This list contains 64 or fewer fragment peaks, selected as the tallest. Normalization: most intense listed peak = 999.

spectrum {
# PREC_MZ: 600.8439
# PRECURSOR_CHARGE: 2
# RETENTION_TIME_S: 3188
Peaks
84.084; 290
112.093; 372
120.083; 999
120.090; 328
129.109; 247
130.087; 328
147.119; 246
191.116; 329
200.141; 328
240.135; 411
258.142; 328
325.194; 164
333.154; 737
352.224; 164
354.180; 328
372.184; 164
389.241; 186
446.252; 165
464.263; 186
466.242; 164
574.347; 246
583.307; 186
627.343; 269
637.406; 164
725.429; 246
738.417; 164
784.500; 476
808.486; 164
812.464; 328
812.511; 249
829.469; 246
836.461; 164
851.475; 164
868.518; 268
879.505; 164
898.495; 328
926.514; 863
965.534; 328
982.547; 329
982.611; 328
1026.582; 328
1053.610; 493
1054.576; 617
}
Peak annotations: 1053.610 = y9, 333.154 = b3, 926.514 = b8, 1054.576 = b9, 130.087 = y1-NH3, 258.142 = y2-NH3, 372.184 = y3-NH3, 738.417 = y6-NH3, 191.116 = a2, 1026.582 = a9
Candidate peptides:
#1 FANLRPLNQK (confidence 0.50)
#2 FANLRPINQK (confidence 0.50)
These differ only by I and L, which have the same mass.
Observed mass: 1199.673 Da

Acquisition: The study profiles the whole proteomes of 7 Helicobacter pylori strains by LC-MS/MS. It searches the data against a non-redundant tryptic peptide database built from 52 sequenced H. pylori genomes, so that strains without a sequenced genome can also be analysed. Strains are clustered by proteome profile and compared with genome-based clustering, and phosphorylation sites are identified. The sample: organism: Helicobacter pylori. Proteolytic enzyme: trypsin.